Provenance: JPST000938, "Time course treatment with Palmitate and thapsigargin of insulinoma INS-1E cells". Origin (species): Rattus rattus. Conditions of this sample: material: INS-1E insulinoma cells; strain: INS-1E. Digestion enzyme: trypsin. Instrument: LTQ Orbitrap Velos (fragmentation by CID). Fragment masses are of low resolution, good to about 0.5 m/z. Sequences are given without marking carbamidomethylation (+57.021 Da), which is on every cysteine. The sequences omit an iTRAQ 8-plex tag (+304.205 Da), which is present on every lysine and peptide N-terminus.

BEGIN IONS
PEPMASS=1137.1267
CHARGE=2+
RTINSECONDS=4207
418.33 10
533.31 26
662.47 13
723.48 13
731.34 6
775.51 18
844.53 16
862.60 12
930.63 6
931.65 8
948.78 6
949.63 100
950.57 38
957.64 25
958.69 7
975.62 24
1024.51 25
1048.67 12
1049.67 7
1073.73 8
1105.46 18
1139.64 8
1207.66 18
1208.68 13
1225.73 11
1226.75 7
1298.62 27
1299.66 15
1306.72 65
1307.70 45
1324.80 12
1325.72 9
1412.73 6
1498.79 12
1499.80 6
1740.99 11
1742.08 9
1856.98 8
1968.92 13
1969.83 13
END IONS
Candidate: IDELSLYSVPEGQSK (high)
Modifications: only the fixed ones | Monoisotopic mass: 2272.2412 Da | Bond coverage: 9 of 14 | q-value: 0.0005 | Protein: MICOS complex subunit (Apoo, M0R7V3)
Peak annotations:
y6+	949.63
b9-H2O+	1306.72
b9-H2O+ 13C	1307.70
y6+ 13C	950.57
y9+	1298.62
b2+	533.31
b6-H2O+	957.64
b6+	975.62
b4+	775.51
b8-H2O+	1207.66
b5-H2O+	844.53
y9+ 13C	1299.66
b8-H2O+ 13C	1208.68
b3+	662.47
y4+	723.48
b9+	1324.80
y11+	1498.79
y7+	1048.67
b5+	862.60
y13+	1740.99
b8+	1225.73
b1+	418.33
b9+ 13C	1325.72
y13+ 13C	1742.08
y6-H2O+	931.65
b6-H2O+ 13C	958.69
b8+ 13C	1226.75
y7+ 13C	1049.67
y11+ 13C	1499.80